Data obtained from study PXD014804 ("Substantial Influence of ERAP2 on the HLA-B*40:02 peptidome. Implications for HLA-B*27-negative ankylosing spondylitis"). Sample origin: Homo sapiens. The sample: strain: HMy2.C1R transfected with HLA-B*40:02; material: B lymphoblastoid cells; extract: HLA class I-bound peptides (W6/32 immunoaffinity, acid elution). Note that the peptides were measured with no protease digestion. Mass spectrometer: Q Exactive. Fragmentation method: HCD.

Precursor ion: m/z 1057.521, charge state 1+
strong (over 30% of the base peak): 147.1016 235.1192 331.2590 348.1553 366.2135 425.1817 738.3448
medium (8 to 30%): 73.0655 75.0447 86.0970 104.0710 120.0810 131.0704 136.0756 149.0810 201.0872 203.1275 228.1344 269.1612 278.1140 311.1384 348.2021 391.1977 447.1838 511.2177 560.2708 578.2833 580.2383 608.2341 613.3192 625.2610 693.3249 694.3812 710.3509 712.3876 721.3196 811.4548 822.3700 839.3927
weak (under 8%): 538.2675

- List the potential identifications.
  AEFYNITSL (confident)

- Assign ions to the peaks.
  201.0872,b(2)+
348.1553,b(3)+
511.2177,b(4)+
625.2610,b(5)+
738.3448,b(6)+
839.3927,b(7)+
608.2341,b(5)-NH3+
721.3196,b(6)-NH3+
822.3700,b(7)-NH3+
710.3509,a(6)+
391.1977,YNI internal
425.1817,FYN internal
538.2675,FYNI internal
86.0970,imm(L/I)
120.0810,imm(F)
136.0756,imm(Y)